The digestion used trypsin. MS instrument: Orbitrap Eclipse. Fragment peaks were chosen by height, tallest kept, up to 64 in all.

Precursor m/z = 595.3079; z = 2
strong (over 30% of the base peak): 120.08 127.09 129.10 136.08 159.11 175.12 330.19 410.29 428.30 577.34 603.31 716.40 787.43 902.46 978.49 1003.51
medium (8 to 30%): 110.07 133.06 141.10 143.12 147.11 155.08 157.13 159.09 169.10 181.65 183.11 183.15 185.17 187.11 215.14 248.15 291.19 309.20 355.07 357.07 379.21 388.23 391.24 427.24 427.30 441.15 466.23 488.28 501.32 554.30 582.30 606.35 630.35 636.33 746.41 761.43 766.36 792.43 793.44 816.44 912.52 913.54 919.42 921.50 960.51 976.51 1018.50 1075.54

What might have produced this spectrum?
1. SVTDALDELAR: 0.99

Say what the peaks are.
159.11: a2, 169.10: b2-H2O, 175.12: y1, 187.11: b2, 488.28: y4, 603.31: y5, 716.40: y6, 787.43: y7, 902.46: y8, 1003.51: y9